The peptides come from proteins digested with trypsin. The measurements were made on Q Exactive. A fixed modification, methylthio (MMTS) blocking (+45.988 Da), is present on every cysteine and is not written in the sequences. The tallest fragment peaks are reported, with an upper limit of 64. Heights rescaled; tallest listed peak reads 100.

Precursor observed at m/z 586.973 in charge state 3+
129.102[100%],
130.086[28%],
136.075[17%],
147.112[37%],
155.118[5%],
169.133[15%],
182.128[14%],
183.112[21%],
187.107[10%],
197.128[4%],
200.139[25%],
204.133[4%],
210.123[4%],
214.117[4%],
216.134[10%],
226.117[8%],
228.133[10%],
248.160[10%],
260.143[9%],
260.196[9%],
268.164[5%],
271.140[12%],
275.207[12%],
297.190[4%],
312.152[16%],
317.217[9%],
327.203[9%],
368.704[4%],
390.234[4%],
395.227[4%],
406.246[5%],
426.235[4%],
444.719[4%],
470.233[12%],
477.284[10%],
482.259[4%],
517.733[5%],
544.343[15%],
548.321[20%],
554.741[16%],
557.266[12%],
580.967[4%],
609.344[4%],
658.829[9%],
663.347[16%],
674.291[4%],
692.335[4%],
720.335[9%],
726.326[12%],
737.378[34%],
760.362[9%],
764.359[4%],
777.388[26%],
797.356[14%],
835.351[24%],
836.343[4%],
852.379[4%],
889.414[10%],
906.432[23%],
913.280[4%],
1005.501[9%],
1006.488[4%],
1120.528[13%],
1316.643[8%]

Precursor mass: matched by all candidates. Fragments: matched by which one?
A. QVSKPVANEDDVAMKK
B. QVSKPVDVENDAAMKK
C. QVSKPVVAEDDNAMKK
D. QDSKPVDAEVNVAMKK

Final answer: B, QVSKPVDVENDAAMKK.

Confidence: firm
Assigned peaks: 129.102: y1-H2O | 147.112: y1 | 737.378: b7-NH3 | 130.086: y1-NH3 | 777.388: y7 | 200.139: a2 | 906.432: y8 | 548.321: y5 | 663.347: y6 | 312.152: int. PVD | 169.133: int. PV-CO | 1120.528: y10 | 275.207: y2 | 216.134: int. SK | 477.284: y4 | 228.133: b2 | 187.107: int. VS | 260.143: int. MK | 658.829: y12^2+ | 1005.501: y9 | 760.362: y7-NH3 | 1316.643: y12 | 406.246: y3 | 444.719: y8-H2O^2+ | 580.967: precursor-H2O^3+ | 197.128: int. PV | 210.123: b2-H2O | 368.704: b7-H2O^2+ | 426.235: b4-NH3